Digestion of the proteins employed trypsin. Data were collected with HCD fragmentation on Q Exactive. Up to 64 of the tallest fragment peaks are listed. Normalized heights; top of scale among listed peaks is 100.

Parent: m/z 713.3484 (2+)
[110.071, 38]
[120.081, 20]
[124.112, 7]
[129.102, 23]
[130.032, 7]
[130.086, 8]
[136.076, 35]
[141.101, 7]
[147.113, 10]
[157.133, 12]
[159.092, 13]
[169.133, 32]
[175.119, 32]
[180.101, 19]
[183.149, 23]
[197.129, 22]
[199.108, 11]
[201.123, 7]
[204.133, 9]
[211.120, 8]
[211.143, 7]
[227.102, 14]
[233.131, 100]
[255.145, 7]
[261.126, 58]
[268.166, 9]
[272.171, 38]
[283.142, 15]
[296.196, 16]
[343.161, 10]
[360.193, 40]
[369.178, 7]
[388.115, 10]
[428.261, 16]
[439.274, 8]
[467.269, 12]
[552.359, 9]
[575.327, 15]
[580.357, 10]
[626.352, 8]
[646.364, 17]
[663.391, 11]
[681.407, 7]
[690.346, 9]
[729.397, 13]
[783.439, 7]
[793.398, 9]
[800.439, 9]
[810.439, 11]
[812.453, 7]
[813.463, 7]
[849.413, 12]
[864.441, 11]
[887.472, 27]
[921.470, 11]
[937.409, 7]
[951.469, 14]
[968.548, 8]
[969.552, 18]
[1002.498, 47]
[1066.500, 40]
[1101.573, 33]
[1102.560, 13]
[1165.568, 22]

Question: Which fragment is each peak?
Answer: immonium F (120.081); y1 (175.119); b2-CH4SO (197.129); a2 (233.131); y2-NH3 (255.145); b2 (261.126); y2 (272.171); b3-CH4SO (296.196); b3 (360.193); y4 (428.261); y5 (575.327); y6 (646.364); y7-CH4SO (729.397); y7 (793.398); y8-CH4SO (800.439); y8 (864.441); y9-CH4SO (887.472); y9 (951.469); y10-CH4SO (1002.498); y10 (1066.500); y11-CH4SO (1101.573); y11 (1165.568)

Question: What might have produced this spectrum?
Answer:
- M[Oxidation]LVDSAM[Oxidation]AFGVPR	0.99

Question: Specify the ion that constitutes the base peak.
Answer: m/z 233.131: a2, the first 2 residues (ML), charge 1+, minus CO.

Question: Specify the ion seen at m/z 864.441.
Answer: Peak at m/z 864.441, assigned y8: the last 8 residues (AMAFGVPR), charge 1+.

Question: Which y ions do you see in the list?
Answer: y1, y2, y4, y5, y6, y7, y8, y9, y10 and y11.